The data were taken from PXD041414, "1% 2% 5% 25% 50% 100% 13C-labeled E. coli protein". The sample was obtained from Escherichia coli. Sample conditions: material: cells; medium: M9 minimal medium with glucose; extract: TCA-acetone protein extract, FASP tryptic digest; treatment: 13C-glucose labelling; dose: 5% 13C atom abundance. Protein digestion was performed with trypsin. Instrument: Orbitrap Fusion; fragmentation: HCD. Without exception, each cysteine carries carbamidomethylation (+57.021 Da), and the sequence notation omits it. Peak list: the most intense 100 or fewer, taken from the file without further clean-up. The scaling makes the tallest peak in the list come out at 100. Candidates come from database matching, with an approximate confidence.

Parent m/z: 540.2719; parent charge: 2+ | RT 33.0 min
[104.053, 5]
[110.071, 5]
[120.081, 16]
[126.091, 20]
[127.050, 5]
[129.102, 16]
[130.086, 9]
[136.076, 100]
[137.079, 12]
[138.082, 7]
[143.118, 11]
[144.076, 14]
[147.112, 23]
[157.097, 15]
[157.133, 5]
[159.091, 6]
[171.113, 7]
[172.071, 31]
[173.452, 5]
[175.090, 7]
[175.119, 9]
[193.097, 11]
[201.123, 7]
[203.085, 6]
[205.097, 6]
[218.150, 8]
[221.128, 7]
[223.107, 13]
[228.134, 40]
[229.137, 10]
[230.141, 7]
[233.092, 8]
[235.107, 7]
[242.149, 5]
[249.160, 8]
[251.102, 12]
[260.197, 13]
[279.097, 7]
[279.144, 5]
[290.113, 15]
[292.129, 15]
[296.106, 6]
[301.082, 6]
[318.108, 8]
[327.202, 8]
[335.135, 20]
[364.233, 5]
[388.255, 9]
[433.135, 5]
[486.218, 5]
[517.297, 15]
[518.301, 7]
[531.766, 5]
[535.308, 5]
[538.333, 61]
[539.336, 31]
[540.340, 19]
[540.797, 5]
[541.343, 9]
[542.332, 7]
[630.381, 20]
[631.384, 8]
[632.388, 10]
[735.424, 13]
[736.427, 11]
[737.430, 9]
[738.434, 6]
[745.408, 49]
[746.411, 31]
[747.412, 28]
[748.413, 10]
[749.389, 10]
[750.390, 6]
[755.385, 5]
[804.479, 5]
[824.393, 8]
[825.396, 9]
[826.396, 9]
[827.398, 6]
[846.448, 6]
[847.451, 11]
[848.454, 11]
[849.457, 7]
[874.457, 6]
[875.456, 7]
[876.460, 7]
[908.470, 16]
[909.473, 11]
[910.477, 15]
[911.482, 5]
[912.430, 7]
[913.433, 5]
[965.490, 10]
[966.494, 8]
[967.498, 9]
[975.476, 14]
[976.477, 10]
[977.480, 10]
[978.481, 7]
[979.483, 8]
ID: NGYDLEQLK (firm)
Modifications: none
Chemical formula: C47H74N12O17
Monoisotopic mass: 1078.5295 Da
Mass error: -0.2 ppm
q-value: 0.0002
Protein: Imidazole glycerol phosphate synthase subunit HisF (hisF, P60665)
Identified fragments: y1-H2O 129.102, y1-NH3 130.086, immonium Y 136.076, immonium Y+i 137.079, a2 144.076, y1 147.112, b2 172.071, y2 260.197, b3-NH3 318.108, b3 335.135, y3 388.255, b4-NH3 433.135, internal-DLEQ 486.218, y4 517.297, y4+i 518.301, y5 630.381, y5+i 631.384, y6 745.408, y6+i 746.411, y6+2i 747.412, y6+3i 748.413, y7 908.470, y7+i 909.473, y8 965.490, y8+i 966.494, y8+2i 967.498